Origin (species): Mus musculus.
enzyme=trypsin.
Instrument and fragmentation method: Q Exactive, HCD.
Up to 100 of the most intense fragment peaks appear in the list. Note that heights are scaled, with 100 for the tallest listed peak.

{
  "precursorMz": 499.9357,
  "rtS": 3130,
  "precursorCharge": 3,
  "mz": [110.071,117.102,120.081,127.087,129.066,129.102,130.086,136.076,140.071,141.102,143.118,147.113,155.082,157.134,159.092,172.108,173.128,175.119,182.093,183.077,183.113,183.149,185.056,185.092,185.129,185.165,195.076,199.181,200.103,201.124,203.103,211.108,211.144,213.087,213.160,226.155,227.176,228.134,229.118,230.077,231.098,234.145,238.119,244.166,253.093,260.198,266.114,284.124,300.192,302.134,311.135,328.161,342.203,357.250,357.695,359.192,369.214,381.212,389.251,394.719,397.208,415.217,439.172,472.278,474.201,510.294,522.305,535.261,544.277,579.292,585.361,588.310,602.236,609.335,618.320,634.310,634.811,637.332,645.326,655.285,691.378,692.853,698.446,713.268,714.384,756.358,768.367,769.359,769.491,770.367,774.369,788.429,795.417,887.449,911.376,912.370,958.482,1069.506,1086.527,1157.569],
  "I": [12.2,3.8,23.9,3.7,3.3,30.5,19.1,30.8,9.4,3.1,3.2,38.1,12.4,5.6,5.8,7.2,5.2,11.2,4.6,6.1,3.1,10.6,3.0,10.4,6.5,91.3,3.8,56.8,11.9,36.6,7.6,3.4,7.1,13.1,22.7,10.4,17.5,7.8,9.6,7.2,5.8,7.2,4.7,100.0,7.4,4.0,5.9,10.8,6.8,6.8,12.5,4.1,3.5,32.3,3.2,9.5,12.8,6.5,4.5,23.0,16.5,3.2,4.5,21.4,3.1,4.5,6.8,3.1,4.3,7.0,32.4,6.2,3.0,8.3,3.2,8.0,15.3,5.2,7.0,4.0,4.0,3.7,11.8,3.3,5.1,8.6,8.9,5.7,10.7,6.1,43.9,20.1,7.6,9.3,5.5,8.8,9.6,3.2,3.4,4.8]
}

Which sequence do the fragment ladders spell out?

Precursor record: m/z 499.9357 | charge 3+ | neutral mass 1496.785 Da.

From the C-terminus, the y series, with water plus one proton (19.018) as its origin:
y1 147.113: +128.095 = K
y2 260.198: +113.085 = L/I
y3 357.250: +97.052 = P
y4 472.278: +115.028 = D
y5 609.335: +137.057 = H
y6 795.417: +186.082 = W
y7 958.482: +163.065 = Y
y8 1086.527: +128.045 = Q
y9 1157.569: +71.042 = A
Whole peptide (MH+) minus the last y ion: 340.22 = a gap, left open

Reading, N- to C-terminus: [340.22 Da]AQYWHDPLK (unresolved stretches are given as masses). L is written for L/I.

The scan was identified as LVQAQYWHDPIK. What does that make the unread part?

- LVQ: calculated 340.211, observed 340.22
Total: 1496.778 Da calculated, 1496.785 Da from the precursor.

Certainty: 0.99
Assignments: immonium H 110.07 | y1-H2O 129.10 | y1-NH3 130.09 | immonium Y 136.08 | y1 147.11 | immonium W 159.09 | a2 185.17 | b2 213.16 | y2 260.20 | int(QAQ) 328.16 | y3 357.25 | int(WHD) 439.17 | y4 472.28 | b5-H2O 522.31 | y8-NH3++ 535.26 | y9++ 579.29 | int(YWHD) 602.24 | y5 609.34 | y10-H2O++ 634.31 | y10-NH3++ 634.81 | y11++ 692.85 | y6 795.42 | y7 958.48 | y8-NH3 1069.51 | y8 1086.53 | y9 1157.57
Further peaks fit a co-eluting peptide: LIETYFSK (2+, m/z 500.77): b2 227.18 | y2 234.15 | y3 381.21 | y4 544.28 | y5 645.33 | y6 774.37 | y7 887.45